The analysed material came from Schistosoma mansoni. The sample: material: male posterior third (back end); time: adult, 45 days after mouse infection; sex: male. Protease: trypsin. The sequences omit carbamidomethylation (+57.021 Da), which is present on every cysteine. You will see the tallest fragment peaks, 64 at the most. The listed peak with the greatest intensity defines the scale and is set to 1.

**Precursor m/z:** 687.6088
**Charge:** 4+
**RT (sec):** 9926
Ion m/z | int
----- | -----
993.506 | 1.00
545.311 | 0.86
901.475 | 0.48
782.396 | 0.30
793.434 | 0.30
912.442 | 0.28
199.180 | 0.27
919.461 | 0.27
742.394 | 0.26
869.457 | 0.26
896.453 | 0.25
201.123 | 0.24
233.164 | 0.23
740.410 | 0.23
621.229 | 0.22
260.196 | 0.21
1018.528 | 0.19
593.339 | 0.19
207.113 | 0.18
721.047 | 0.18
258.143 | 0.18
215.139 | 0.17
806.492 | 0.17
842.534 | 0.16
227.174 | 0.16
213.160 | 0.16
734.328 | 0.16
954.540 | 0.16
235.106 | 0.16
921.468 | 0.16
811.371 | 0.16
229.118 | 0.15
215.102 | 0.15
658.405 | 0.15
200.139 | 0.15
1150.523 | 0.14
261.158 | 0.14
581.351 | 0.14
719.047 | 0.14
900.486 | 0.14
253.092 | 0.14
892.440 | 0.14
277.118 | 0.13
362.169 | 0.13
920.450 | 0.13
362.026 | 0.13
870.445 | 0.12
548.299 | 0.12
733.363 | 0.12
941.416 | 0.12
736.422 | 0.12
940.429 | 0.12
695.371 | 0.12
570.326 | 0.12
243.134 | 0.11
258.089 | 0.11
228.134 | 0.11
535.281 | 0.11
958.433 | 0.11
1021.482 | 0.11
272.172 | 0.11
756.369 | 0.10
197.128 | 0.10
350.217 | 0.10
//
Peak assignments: 548.30 is y5, 695.37 is y6 +F, 782.40 is y7 +S, 919.46 is y8 +H, 1018.53 is y9 +V, 213.16 is b2 +VI, 350.22 is b3 +H, 593.34 is b5 +DK, 740.41 is b6 +F, 869.46 is b7 +E, 258.14 is y2-NH3
Top hit: VIHDKFEIVEGLM[Oxidation]TTVHSFTATQK [90%]
Modified residues: oxidation on M13
Formula: C123H195N31O38S
Calculated monoisotopic mass: 2746.4000 Da
Matched intensity: 17%
Backbone bonds with an ion: 10 of 23
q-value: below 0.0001